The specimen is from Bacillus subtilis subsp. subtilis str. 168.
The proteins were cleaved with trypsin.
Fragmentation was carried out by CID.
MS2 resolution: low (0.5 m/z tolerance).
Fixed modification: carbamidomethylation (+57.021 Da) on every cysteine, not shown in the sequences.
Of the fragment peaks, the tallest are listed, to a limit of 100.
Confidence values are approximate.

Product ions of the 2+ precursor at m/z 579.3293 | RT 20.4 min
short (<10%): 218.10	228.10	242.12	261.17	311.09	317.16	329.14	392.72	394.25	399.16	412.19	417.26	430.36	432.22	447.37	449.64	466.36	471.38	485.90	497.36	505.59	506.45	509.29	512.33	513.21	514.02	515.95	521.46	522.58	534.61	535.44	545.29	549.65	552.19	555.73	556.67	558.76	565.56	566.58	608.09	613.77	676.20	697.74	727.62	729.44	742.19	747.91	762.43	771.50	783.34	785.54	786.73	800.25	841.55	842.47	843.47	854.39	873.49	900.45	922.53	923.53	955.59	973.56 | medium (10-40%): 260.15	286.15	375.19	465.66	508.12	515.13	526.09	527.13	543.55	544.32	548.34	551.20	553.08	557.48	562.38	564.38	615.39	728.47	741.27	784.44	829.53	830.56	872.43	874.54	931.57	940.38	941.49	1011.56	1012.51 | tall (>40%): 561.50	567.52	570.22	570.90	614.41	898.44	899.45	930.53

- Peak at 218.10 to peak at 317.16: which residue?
  Peak-to-peak difference 99.06; matches valine (V), residue mass 99.07.

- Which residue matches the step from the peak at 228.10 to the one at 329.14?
  A difference of 101.04 is observed; it matches threonine (T), residue mass 101.05.

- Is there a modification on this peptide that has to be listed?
  No.

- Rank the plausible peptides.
  AGVTTNPSLVAK - 99%

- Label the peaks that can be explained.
  218.10 -> y2 | 228.10 -> b3 | 317.16 -> y3 | 329.14 -> b4 | 570.22 -> precursor-H2O(2+) | 614.41 -> y6 | 615.39 -> y6 13C | 728.47 -> y7 | 729.44 -> y7 13C | 829.53 -> y8 | 830.56 -> y8 13C | 841.55 -> b9 | 922.53 -> b10-H2O | 923.53 -> b10-NH3 | 930.53 -> y9 | 931.57 -> y9 13C | 1011.56 -> b11 | 1012.51 -> b11 13C

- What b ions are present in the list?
  b3, b4, b9 and b11.